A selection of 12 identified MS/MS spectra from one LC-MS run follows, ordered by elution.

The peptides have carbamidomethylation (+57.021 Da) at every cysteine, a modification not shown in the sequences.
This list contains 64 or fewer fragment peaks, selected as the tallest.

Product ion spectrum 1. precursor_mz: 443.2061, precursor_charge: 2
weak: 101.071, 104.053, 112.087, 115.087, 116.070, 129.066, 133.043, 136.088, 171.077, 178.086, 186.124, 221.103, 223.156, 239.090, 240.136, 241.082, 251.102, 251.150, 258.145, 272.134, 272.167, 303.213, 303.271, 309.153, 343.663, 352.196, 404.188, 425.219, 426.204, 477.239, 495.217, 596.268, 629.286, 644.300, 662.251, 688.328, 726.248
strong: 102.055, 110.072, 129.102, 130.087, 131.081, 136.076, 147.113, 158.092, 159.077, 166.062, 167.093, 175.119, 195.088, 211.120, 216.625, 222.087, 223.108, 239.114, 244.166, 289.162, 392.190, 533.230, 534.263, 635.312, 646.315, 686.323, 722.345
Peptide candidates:
* YSTGSQSR, very high
Theoretical neutral mass: 884.3988 Da | Intensity explained: 27% | Source protein: Adhesion G protein-coupled receptor L3 (ADGRL3, Q9HAR2) | Protein positions: 1144-1151 | Order not fixed by the main ion series: S5-S7
Fragment ions:
Y immonium 136.076
y1 175.119
y6 635.312
y7 722.345
a2 223.108
y5 534.263
y1-17 158.092
y6-18(2+) 309.153
b2 251.102
y4 477.239
Q immonium 101.071
R-17 immonium 112.087

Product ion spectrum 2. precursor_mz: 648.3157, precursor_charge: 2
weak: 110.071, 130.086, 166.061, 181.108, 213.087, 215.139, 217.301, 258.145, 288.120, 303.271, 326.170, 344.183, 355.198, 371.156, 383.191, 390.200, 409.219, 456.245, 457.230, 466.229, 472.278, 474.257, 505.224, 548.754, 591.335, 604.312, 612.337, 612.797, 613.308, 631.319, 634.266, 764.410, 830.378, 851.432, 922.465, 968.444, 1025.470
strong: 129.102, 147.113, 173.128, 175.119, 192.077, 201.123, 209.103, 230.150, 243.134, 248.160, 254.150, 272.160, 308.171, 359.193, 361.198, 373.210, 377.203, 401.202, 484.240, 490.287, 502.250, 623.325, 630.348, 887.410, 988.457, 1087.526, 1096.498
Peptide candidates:
* AHVTGPVEDNEK, very high
Theoretical neutral mass: 1294.6153 Da | Intensity explained: 33% | Source protein: Plexin-A1 (PLXNA1, Q9UIW2) | Protein positions: 83-94 | Order not fixed by the main ion series: G5-V7, N10-E11
Fragment ions:
b2 209.103
GPV internal 254.150
y9 988.457
b3 308.171
y1-18 129.102
y10 1087.526
y1 147.113
y8 887.410
a2 181.108
GPVE internal 383.191
H immonium 110.071
y1-17 130.086
VTGP internal 355.198
y11(2+) 612.797
y4 505.224
b4 409.219
y5 634.266
y3 390.200
y2-18 258.145
PVE internal 326.170

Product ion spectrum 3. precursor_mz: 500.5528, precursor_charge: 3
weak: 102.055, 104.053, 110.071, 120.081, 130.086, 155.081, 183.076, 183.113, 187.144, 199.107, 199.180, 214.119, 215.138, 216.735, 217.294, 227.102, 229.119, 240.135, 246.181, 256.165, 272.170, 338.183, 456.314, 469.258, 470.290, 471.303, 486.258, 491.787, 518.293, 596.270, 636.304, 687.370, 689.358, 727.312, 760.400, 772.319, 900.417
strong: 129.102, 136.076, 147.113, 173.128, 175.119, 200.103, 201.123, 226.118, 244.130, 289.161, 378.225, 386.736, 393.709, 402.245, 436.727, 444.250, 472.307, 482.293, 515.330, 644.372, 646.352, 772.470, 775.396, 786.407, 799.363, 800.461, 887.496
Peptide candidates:
* ERTEEQMEEYR, high
Theoretical neutral mass: 1498.6358 Da | Intensity explained: 9% | Order not fixed by the main ion series: E1-Q6
Fragment ions:
y1 175.119
Y immonium 136.076
y4 596.270
y5 727.312
a1 102.055
y2 338.183
M immonium 104.053
Looks chimeric with: IDKELINR, 2+, precursor 500.79. Ions: b2 229.119, y2 289.161, y3 402.245, b4 486.258, y4 515.330, y5 644.372, y6 772.470, y7 887.496

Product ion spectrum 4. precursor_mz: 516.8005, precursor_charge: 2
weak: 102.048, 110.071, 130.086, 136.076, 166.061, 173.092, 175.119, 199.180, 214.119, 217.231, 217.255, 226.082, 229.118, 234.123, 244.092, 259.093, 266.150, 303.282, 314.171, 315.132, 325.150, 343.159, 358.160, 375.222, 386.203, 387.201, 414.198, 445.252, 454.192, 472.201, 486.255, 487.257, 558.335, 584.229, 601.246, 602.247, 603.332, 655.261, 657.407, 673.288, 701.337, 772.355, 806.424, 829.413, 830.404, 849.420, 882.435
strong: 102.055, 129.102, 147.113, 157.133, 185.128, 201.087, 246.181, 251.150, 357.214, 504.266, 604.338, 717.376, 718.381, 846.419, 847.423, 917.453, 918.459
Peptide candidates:
* LITTTEQVK, high
Theoretical neutral mass: 1031.5863 Da | Intensity explained: 14% | Source protein: Isoform 2 of Transforming acidic coiled-coil-containing protein 1 (TACC1, O75410-2) | Protein positions: 462-470 | Order not fixed by the main ion series: T5-Q7
Fragment ions:
y2 246.181
y1 147.113
y1-18 129.102
y5 604.338
E immonium 102.055
y3-17 357.214
y1-17 130.086
a2 199.180
y7 806.424
y4-17 486.255
Looks chimeric with: IAENVEEVK, 2+, precursor 515.77. Ions: b2 185.128, b3 314.171, y3 375.222, y4 504.266, y5 603.332, y6 717.376, y7 846.419, y8 917.453

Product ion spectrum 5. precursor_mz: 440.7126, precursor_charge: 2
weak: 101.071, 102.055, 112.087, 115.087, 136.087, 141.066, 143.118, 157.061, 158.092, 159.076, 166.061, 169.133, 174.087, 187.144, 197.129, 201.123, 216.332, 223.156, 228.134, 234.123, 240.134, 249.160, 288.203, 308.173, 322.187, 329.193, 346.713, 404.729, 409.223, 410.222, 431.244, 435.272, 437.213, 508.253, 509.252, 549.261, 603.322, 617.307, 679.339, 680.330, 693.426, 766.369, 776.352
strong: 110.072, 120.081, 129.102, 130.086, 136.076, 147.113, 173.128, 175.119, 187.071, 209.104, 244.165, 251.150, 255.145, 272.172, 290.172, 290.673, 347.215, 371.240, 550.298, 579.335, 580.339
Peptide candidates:
* NSEDFIR, high
Theoretical neutral mass: 879.4086 Da | Intensity explained: 15% | Source protein: TBC domain-containing protein kinase-like protein (TBCK, Q8TEA7) | Protein positions: 801-807 | Order not fixed by the main ion series: none
Fragment ions:
y1 175.119
F immonium 120.081
y4 550.298
E immonium 102.055
y3 435.272
y5 679.339
y1-17 158.092
y6 766.369
R-17 immonium 112.087
a2 174.087
y2 288.203

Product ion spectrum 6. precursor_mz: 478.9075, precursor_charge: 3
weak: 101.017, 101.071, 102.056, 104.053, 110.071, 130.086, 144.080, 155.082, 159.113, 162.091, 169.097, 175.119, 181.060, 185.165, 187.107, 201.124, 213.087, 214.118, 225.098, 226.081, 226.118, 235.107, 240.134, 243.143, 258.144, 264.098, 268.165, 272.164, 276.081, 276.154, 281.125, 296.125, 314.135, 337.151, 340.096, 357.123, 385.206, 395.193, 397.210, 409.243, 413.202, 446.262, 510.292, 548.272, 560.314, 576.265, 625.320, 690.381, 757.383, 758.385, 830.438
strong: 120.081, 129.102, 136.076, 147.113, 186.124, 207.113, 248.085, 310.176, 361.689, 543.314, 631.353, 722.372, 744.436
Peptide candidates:
* QNMENKFPGLEK, high
Theoretical neutral mass: 1433.6973 Da | Intensity explained: 35% | Source protein: Inositol polyphosphate 1-phosphatase (INPP1, P49441) | Protein positions: 63-74 | Order not fixed by the main ion series: Q1-K6, G9-L10
Fragment ions:
F immonium 120.081
y1-18 129.102
y5 543.314
y1 147.113
y1-17 130.086
y5(2+) 272.164
M immonium 104.053
PGLE internal 397.210
y4 446.262
PGL internal 268.165
a1 101.071
y2-18 258.144
y2 276.154
y6 690.381
b3-17 357.123
E immonium 102.056
b2-17 226.081
b2-18 225.098
Looks chimeric with: SFPDTVYK, 2+, precursor 478.74. Ions: b2 235.107, y2 310.176, y3 409.243, y4 510.292, y5 625.320, y6 722.372

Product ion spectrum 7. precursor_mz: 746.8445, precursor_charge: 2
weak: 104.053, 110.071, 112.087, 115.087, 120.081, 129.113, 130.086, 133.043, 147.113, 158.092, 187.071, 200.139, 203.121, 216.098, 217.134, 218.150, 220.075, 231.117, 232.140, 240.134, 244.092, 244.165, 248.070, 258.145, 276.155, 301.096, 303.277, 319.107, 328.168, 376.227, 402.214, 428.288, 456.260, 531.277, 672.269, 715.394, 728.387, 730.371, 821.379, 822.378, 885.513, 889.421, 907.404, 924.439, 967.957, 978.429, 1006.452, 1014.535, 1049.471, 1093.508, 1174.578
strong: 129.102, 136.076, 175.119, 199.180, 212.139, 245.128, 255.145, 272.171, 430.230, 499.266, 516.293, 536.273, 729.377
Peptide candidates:
* CSACEGLALTPDAK, very high
Theoretical neutral mass: 1491.6698 Da | Intensity explained: 27% | Source protein: Disks large-associated protein 2 (DLGAP2, Q9P1A6) | Protein positions: 350-363 | Order not fixed by the main ion series: C1-S2, C4-L7, A8-L9, P11-D12
Fragment ions:
y10-17(2+) 499.266
y1-18 129.102
y4 430.230
y1 147.113
y2 218.150
y5 531.277
b3 319.107
b3-18 301.096
y7 715.394
b2 248.070
a1 133.043
a2 220.075
y2-18 200.139
y1-17 130.086
y11 1174.578

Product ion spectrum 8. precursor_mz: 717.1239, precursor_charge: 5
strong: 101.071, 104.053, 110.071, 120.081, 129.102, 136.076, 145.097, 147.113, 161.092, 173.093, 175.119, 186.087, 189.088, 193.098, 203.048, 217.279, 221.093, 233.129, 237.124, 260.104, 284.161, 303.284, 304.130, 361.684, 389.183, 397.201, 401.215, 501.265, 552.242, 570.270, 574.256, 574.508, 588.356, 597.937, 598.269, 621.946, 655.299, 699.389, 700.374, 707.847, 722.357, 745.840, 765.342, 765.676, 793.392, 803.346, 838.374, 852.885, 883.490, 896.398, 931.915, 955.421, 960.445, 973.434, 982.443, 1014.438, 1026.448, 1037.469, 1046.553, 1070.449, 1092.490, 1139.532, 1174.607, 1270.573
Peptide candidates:
* TSLSQDHDAALMQGYTASVDSTHQEDAPSHPER, very high
Theoretical neutral mass: 3580.5761 Da | Intensity explained: 67% | Source protein: C2 domain-containing protein 2 (C2CD2, Q9Y426) | Protein positions: 521-553 | Order not fixed by the main ion series: T1-S2, L3-A9, G14-Y15, S21-H23, E25-D26, P28-H30, P31-E32
Fragment ions:
b10 1026.448
b11 1139.532
y16(2+) 896.398
Y immonium 136.076
M immonium 104.053
y18(2+) 982.443
y17(2+) 931.915
y3 401.215
y14(2+) 803.346
GY-28 internal 193.098
y6 722.357
y10(3+) 389.183
y1 175.119
y7(2+) 397.201
Q immonium 101.071
y7 793.392
y16(3+) iso1 598.269
y20(2+) 1092.490
MQ internal 260.104
y15(2+) 852.885
b11(2+) 570.270
b2 189.088
y18(3+) 655.299
H immonium 110.071
b12 1270.573
y16(3+) 597.937
y10-18(2+) 574.256
TA-28 internal 145.097
a2 161.092
GY internal 221.093
y9 1037.469
y18-18(2+) 973.434
y13(2+) 745.840
y6(2+) 361.684
b9 955.421
b3-18 284.161
TA internal 173.093
QG internal 186.087

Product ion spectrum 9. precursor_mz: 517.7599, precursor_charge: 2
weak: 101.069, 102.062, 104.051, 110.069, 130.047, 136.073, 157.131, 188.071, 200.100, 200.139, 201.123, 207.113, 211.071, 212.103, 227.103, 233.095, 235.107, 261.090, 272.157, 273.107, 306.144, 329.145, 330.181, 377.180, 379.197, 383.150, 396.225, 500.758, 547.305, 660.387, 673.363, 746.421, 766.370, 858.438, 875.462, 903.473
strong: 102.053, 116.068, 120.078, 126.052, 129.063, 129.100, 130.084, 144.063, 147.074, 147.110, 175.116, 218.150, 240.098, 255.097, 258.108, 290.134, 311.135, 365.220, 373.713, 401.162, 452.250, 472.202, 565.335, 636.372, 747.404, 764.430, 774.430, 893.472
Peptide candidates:
* MENLMQIR, high
Theoretical neutral mass: 1033.5049 Da | Intensity explained: 6% | Source protein: D-ribitol-5-phosphate cytidylyltransferase (CRPPA, A4D126) | Protein positions: 388-395 | Order not fixed by the main ion series: M5-R8
Fragment ions:
y6 774.430
y4 547.305
M immonium 104.051
a2 233.095
b2 261.090
y7 903.473
y5 660.387

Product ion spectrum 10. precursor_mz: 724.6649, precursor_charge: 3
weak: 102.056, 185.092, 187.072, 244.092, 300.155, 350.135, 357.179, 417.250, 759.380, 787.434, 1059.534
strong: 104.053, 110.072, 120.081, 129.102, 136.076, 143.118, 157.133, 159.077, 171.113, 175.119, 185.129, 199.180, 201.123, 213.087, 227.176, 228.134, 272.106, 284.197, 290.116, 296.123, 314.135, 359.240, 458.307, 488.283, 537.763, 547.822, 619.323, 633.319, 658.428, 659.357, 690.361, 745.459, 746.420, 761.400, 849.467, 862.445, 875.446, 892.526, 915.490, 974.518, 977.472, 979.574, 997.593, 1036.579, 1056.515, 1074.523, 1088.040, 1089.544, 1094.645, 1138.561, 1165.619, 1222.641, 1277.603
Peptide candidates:
* ASMMYLENGTPDTAAMALER, very high
Theoretical neutral mass: 2170.9697 Da | Intensity explained: 30% | Source protein: Gamma-soluble NSF attachment protein (NAPG, Q99747) | Protein positions: 101-120 | Order not fixed by the main ion series: A1-S2, M4-T10, L18-E19
Fragment ions:
y10 1074.523
y1 175.119
y6 690.361
M immonium 104.053
Y immonium 136.076
y5 619.323
y8 862.445
y4 488.283
y7 761.400
b3-18 272.106
y9 977.472
y10(2+) 537.763
b3 290.116
TPD internal 314.135
y10-18 1056.515
TPD-18 internal 296.123
b2 159.077
E immonium 102.056
y3 417.250
LEN internal 357.179
Looks chimeric with: ILGEGSFSTVVLAR, 2+, precursor 724.91. Ions: b2 227.176, b3 284.197, y3 359.240, y4 458.307, y6 658.428, y7 745.459, y8 892.526, y10 1036.579, y11 1165.619, y12 1222.641

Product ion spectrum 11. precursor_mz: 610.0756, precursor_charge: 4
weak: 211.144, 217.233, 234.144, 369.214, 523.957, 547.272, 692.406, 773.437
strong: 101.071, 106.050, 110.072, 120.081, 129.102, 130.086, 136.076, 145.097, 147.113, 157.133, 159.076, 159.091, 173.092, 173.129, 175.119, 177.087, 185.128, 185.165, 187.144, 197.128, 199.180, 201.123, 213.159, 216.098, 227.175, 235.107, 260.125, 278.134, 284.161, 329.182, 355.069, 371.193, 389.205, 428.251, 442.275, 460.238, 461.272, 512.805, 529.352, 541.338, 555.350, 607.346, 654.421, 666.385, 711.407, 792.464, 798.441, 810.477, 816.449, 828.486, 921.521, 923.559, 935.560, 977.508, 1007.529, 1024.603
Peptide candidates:
* NPEDLIWHTPEGISIKPLYSK, high
Theoretical neutral mass: 2436.2689 Da | Intensity explained: 16% | Source protein: Methylmalonyl-CoA mutase, mitochondrial (MMUT, P22033) | Protein positions: 55-75 | Order not fixed by the main ion series: N1-W7, H8-T9, P10-I13, S14-K16, P17-Y19
Fragment ions:
y1-18 129.102
y5 607.346
y1 147.113
Y immonium 136.076
H immonium 110.072
y12(2+) 666.385
W immonium 159.091
y8 935.560
y1-17 130.086
y14(3+) 523.957
y2 234.144

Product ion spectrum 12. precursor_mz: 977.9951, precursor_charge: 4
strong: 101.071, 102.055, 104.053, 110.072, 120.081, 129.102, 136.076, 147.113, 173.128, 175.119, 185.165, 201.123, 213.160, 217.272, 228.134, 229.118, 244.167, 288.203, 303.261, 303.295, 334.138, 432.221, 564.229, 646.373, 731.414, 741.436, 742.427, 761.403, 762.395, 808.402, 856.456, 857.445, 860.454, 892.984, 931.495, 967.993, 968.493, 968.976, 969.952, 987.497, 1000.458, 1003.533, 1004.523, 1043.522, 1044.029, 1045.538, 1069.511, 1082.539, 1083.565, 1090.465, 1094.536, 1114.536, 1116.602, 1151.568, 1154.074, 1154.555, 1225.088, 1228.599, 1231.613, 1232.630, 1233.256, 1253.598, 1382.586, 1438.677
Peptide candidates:
* VLGDYDIKVEQAEFSELNLVAHADGTYAVDMQVLR, high
Theoretical neutral mass: 3907.9302 Da | Intensity explained: 50% | Source protein: Synapsin-2 (SYN2, Q92777) | Protein positions: 135-169 | Order not fixed by the main ion series: V1-L2, G3-V9, E10-E13, S15-E16, N18-L19, V20-H22, A23-Y27, M31-V33
Fragment ions:
a2 185.165
F immonium 120.081
Y immonium 136.076
b2 213.160
y1 175.119
y6 761.403
b9 1003.533
y21(2+) 1151.568
y7 860.454
DI-28 internal 201.123
b17(2+) 968.976
y19(2+) iso1 1044.029
y8 931.495
y5 646.373
DI internal 229.118
y22(2+) 1225.088
LN internal 228.134
y13 1438.677
E immonium 102.055
y2 288.203
y19(2+) 1043.522
Q immonium 101.071
H immonium 110.072
M immonium 104.053
b19(2+) 1082.539

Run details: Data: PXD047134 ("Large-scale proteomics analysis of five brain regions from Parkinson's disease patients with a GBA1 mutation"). The sample analysed here came from Homo sapiens. Experimental condition: material: brain tissue; clinical group: idiopathic Parkinson's disease. For digestion, trypsin was used. For these measurements the instrument was Q Exactive HF and fragmentation was done by HCD.